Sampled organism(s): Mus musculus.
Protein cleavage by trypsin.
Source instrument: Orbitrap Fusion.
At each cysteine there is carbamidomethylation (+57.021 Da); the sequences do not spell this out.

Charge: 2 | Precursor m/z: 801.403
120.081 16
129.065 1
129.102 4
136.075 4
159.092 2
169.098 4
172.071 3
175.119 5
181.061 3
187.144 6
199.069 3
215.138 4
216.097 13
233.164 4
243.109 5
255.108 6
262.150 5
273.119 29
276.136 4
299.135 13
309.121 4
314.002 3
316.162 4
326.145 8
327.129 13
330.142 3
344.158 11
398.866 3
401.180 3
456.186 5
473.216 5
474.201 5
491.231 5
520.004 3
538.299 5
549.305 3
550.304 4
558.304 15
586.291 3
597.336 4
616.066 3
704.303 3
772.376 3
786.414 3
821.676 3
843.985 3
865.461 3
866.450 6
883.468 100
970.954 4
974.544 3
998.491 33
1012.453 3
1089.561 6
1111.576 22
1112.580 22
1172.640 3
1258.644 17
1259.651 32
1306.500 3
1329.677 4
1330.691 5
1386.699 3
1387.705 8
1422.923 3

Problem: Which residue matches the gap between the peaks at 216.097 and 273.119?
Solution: Gap: 57.022 | Match: glycine (G) | Residue mass: 57.021

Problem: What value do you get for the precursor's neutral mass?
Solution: Applying (m/z − 1.00728) × 2 yields 1600.791 Da.

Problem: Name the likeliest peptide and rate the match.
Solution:
1. TNGAFIDPTFYLSR, probability 0.99

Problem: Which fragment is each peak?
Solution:
120.08	imm. F
129.07	internal GA
136.08	imm. Y
172.07	internal NG
175.12	y1+
199.07	b2-NH3+
216.10	b2+
243.11	internal NGA
255.11	b3-H2O+
262.15	y2+
273.12	b3+
276.14	internal GAF
316.16	a4+
326.15	b4-H2O+
327.13	b4-NH3+
344.16	b4+
473.22	b5-H2O+
474.20	b5-NH3+
538.30	y4+
586.29	b6-H2O+
786.41	y6+
865.46	y7-H2O+
883.47	y7+
998.49	y8+
1111.58	y9+
1112.58	y9+ iso1
1258.64	y10+
1329.68	y11+
1330.69	y11+ iso1
1386.70	y12+